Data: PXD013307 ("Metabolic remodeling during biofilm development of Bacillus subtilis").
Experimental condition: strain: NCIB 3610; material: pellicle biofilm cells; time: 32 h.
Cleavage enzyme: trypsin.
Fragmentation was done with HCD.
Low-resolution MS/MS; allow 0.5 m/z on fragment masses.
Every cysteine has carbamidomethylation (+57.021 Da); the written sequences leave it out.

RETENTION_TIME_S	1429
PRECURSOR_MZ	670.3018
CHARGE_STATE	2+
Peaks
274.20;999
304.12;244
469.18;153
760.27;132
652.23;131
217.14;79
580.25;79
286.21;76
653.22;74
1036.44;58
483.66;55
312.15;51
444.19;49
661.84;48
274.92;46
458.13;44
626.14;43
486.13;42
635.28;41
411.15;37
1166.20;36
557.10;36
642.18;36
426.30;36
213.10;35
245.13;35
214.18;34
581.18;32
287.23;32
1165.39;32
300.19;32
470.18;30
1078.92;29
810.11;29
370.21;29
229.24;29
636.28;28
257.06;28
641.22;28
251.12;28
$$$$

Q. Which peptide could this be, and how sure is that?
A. LMERDDFEER
Assignment confidence: 0.99

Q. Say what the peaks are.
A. 217.14 a(2), 245.13 b(2), 286.21 y(2)-H2O, 304.12 y(2), 483.66 y(7)++, 580.25 y(4), 581.18 y(4) isotope, 760.27 b(6), 1036.44 b(8), 1165.39 b(9)

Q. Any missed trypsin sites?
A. 1 missed: after R4.